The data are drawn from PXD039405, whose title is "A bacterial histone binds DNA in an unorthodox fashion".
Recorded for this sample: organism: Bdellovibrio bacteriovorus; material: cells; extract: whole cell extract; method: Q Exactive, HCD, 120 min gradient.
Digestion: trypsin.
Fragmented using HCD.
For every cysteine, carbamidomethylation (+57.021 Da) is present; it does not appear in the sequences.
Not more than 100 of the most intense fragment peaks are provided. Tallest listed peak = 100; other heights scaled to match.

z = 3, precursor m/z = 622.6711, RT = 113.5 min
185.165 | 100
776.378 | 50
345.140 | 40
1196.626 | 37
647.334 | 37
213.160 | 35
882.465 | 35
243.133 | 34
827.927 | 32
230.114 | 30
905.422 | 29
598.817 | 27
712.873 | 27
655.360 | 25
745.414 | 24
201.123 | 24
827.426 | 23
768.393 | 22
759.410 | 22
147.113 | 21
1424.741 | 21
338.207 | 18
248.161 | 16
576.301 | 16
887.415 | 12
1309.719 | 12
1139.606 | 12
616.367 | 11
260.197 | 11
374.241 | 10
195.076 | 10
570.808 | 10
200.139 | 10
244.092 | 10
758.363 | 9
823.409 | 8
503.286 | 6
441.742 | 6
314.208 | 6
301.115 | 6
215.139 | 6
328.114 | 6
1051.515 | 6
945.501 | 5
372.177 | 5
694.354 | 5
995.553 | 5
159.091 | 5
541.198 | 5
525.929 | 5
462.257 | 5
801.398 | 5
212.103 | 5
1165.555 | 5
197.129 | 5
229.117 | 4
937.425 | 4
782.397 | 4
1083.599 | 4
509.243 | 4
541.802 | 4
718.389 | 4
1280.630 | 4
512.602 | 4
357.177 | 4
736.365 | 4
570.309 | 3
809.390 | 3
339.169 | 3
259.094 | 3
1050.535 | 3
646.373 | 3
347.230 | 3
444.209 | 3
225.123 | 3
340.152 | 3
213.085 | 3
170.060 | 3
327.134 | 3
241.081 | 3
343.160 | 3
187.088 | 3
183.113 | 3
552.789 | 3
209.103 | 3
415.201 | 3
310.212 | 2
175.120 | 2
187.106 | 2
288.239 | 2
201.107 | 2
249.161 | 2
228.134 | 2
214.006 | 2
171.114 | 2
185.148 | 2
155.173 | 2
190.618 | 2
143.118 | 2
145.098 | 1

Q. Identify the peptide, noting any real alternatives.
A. LVTQDLGGSLHELENLK
Certainty: 0.99

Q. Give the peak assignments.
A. internal LG-CO = 143.118 | y1+ = 147.113 | internal LG = 171.114 | internal VT-H2O = 183.113 | a2+ = 185.165 | internal NL-CO = 200.139 | internal VT = 201.123 | internal TQ-H2O = 212.103 | b2+ = 213.160 | internal EL-CO = 215.139 | internal EL-H2O = 225.123 | internal NL = 228.134 | internal DL = 229.117 | internal TQ = 230.114 | internal EL = 243.133 | internal QD = 244.092 | y2+ = 260.197 | b3+ = 314.208 | internal DLGG = 343.160 | internal TQD = 345.140 | internal QDL = 357.177 | internal ELE = 372.177 | y3+ = 374.241 | y7++ = 441.742 | internal VTQD = 444.209 | y4+ = 503.286 | y9++ = 541.802 | b11-NH3++ = 552.789 | y10++ = 570.309 | y11++ = 598.817 | y5+ = 616.367 | y12++ = 655.360 | y13++ = 712.873 | y6+ = 745.414 | y14-NH3++ = 768.393 | y15++ = 827.426 | y15++ iso1 = 827.927 | y7+ = 882.465 | y8+ = 995.553 | y10+ = 1139.606 | y11+ = 1196.626 | y12+ = 1309.719 | y13+ = 1424.741